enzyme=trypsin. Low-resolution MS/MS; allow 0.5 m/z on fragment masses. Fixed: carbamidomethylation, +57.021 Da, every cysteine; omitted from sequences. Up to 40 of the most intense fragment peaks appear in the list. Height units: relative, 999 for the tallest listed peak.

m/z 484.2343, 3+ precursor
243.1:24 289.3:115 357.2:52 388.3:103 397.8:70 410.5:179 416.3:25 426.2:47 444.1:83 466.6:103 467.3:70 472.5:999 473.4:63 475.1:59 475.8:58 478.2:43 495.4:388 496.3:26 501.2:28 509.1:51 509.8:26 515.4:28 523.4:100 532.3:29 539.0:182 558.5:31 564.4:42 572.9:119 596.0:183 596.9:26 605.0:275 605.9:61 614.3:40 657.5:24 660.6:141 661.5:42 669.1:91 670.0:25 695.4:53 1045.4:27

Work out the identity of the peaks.
b2-H2O = 243.1; y3 = 289.3; b3-H2O = 357.2; y4 = 388.3; y7++ = 410.5; b4-H2O = 444.1; y8++ = 466.6; y9++ = 495.4; b5-H2O = 501.2; b9-H2O++ = 523.4; b9++ = 532.3; y10++ = 539.0; b10-H2O++ = 572.9; y11++ = 596.0; b6-H2O = 614.3; b9-H2O = 1045.4

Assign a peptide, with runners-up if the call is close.
EMNSGLHFFVGGR (99%)

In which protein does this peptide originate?
C-type lectin domain-containing protein (A0A8W8L6Y4), residues 85 to 97 (not unique: other genes encoding it, 2).

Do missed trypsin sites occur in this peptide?
Missed cleavages: none.

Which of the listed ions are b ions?
b9.

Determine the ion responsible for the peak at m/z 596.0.
That peak, m/z 596.0, is y11++: the last 11 residues (NSGLHFFVGGR), charge 2+.